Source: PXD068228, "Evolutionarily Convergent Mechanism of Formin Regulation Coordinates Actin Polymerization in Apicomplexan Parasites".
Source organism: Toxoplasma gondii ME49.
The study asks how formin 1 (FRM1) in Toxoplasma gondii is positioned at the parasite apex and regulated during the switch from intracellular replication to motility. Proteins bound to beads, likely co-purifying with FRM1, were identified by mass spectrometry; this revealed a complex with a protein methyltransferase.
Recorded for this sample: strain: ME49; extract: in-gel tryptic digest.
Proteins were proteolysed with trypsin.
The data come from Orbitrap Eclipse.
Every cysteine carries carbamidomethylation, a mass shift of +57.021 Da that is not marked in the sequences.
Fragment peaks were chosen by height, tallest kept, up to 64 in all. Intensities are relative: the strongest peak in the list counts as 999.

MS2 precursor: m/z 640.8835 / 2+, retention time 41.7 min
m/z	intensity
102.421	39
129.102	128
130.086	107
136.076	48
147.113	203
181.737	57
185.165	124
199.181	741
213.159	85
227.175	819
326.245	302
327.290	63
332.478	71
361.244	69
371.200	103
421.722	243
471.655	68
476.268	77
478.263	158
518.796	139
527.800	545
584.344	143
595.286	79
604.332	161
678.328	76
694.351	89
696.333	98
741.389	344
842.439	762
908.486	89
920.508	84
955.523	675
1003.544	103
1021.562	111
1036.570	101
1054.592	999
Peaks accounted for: 147.11 y(1) +K; 361.24 y(3) +TI; 476.27 y(4) +D; 604.33 y(5) +Q; 741.39 y(6) +H; 371.20 y(6)++; 842.44 y(7) +T; 421.72 y(7)++; 955.52 y(8) +L; 478.26 y(8)++; 1054.59 y(9) +V; 527.80 y(9)++; 584.34 y(10)++ +I; 227.18 b(2) +LI; 326.25 b(3) +V; 1021.56 b(9); 129.10 y(1)-H2O; 130.09 y(1)-NH3; 1036.57 y(9)-H2O; 518.80 y(9)-H2O++; 1003.54 b(9)-H2O; 199.18 a(2); 185.17 int IV-CO; 213.16 int IV
Likeliest peptide: LIVLTHQDTIK
Probability correct: 0.99
Mods: none
Bonds covered: 10 of 10
Species: Toxoplasma gondii
Stretches of unproven order: none